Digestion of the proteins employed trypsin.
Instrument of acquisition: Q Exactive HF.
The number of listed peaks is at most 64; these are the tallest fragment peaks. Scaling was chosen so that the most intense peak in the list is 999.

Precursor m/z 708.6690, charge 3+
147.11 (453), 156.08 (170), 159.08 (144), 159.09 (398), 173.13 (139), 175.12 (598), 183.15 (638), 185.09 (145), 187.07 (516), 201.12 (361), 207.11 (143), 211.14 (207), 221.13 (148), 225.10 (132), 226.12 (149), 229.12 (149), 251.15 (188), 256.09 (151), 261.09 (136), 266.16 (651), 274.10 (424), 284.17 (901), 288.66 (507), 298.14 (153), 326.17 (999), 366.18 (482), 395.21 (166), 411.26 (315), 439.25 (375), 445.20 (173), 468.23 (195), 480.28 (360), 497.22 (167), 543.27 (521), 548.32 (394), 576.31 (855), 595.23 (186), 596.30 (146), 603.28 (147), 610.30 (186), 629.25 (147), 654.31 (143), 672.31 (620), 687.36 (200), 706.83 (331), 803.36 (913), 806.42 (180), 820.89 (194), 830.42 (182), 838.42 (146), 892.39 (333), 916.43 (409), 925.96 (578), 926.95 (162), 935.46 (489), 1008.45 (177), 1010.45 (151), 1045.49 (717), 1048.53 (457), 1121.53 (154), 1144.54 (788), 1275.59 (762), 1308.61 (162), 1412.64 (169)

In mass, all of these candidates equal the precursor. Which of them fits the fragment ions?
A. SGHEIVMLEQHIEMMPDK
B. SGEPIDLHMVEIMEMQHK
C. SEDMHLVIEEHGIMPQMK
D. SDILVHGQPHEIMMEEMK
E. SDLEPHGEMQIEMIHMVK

The answer is B, SGEPIDLHMVEIMEMQHK. A count of matched b and y ions gives 1 for A, 14 for B, 1 for C, 1 for D and 1 for E.

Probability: 0.99
Fragment annotation: int. PID at 326.17, y(6) at 803.36, y(2) at 284.17, int. PIDLH at 576.31, y(9) at 1144.54, y(10) at 1275.59, y(8) at 1045.49, y(2)-H2O at 266.16, y(5) at 672.31, y(15)^2 at 925.96, y(4) at 543.27, int. DLH at 366.18, y(1) at 147.11, b(3) at 274.10, y(7) at 916.43, int. PIDL at 439.25, y(11)^2 at 706.83, y(13)^2 at 820.89, y(11) at 1412.64, y(3)-NH3 at 395.21, b(3)-H2O at 256.09, y(5)-H2O at 654.31